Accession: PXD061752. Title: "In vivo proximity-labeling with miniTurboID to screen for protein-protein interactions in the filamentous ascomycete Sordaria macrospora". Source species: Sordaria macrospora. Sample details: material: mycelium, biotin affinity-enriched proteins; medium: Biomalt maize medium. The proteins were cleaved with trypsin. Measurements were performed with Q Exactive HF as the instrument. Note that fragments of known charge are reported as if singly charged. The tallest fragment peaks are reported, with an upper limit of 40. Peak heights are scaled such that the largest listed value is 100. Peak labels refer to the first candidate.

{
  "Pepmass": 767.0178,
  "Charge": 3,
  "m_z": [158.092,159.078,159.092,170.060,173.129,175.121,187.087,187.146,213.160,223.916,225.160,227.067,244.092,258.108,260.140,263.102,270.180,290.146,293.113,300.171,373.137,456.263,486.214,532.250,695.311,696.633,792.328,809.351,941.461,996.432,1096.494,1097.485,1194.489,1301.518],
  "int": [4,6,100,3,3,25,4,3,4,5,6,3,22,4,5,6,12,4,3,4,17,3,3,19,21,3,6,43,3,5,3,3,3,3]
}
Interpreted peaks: y1 at 175.121 | y2 at 290.146 | y4 at 532.250 | y5 at 695.311 | y6 at 809.351 | y8 at 1096.494 | b3 at 270.180 | b4 at 456.263 | b8 at 941.461 | y1-NH3 at 158.092 | y6-NH3 at 792.328 | y9-NH3 at 1194.489 | internal VI at 213.160 | internal DQ at 244.092 | internal QE at 258.108 | internal FD at 263.102 | internal IW at 300.171 | internal DQE at 373.137 | immonium W at 159.092
First choice: GVIWDQEIFDTWNYNQDR
How sure: confident
Mods: none; Elemental formula: C104H143N27O33; Theoretical neutral mass: 2298.0342 Da; Precursor mass error: -1.1 ppm; Share of listed intensity explained: 84%; Cleavages seen: 9 of 17; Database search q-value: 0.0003; Source protein: Uncharacterized protein (SMACR_05207, A0A8S8ZTU8); Measured neutral mass: 2298.032 Da; Stretches of unproven order: G1-I3, D5-I8, F9-D10, T11-W12, N15-Q16